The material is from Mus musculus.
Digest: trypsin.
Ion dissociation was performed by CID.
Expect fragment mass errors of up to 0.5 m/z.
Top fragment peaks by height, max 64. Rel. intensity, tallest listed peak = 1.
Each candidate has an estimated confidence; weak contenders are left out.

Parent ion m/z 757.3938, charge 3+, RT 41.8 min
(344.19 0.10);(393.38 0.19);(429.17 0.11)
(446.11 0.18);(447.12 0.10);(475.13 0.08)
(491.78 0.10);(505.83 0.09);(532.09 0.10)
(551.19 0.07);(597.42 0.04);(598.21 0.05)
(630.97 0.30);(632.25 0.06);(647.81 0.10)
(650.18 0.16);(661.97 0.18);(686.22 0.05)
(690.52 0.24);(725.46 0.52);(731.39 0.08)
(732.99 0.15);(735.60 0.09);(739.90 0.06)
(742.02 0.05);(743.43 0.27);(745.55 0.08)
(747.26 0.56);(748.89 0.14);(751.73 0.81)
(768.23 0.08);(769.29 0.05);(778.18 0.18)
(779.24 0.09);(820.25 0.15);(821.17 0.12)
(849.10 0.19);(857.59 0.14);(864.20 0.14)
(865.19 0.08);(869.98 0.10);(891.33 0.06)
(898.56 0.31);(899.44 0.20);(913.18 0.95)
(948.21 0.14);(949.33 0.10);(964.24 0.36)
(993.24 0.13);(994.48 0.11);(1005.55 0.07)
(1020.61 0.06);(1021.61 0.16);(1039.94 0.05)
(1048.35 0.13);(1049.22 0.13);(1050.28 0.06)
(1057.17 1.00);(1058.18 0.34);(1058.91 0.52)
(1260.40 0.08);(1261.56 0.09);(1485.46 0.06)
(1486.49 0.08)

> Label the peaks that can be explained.
913.18 (b16^2) | 747.26 (b13^2) | 964.24 (y19^2) | 898.56 (y18^2) | 630.97 (y6 or y12^2) | 743.43 (y15^2) | 690.52 (b12^2) | 849.10 (b15^2) | 393.38 (b5^2) | 446.11 (y4) | 661.97 (b11^2) | 778.18 (y7) | 820.25 (b14^2) | 948.21 (y9) | 864.20 (b6-18) | 1048.35 (b19^2) | 993.24 (b8-17) | 532.09 (b3) | 344.19 (b1) | 869.98 (y17^2) | 949.33 (y9 13C) | 779.24 (y7 13C) | 505.83 (b8^2) | 768.23 (b5-17) | 1260.40 (y12) | 475.13 (b2) | 1485.46 (y15) | 891.33 (y8) | 598.21 (b10^2) | 769.29 (b5-17 13C)

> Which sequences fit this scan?
(tmt)-NMGPRPGAPSQGLFGQPSSR
Certainty: very strong

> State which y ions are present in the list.
y4, y7, y8, y9, y12, y15, y17, y18 and y19.